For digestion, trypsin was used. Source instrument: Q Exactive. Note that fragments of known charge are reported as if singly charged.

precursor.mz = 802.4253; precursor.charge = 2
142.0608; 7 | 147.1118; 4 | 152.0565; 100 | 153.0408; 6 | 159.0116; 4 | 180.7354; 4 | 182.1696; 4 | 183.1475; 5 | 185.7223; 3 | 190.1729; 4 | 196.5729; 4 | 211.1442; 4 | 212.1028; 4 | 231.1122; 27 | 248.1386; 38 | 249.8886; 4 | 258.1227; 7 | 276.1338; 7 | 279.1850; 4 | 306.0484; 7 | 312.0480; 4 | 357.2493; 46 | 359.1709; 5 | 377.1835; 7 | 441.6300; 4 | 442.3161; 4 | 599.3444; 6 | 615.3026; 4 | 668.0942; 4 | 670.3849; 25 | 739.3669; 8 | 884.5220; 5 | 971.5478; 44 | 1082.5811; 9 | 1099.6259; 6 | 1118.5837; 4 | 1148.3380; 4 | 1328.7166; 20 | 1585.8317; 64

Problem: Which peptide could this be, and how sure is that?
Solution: QFTQQSTIANQPIK [99%]

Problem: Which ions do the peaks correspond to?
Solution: 147.1118: y1, 357.2493: y3, 599.3444: y5, 670.3849: y6, 884.5220: y8, 971.5478: y9, 1099.6259: y10, 1328.7166: y12, 276.1338: b2, 377.1835: b3, 1082.5811: y10-NH3, 258.1227: b2-H2O, 359.1709: b3-H2O, 248.1386: a2, 183.1475: internal PI-CO, 211.1442: internal PI

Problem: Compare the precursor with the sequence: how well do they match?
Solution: The m/z should be 802.4256 in theory, so the error is -0.3 ppm.

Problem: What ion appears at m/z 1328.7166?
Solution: m/z 1328.7166 = y12; the last 12 residues (TQQSTIANQPIK), charge 1+.

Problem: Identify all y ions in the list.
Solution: y1, y3, y5, y6, y8, y9, y10 and y12.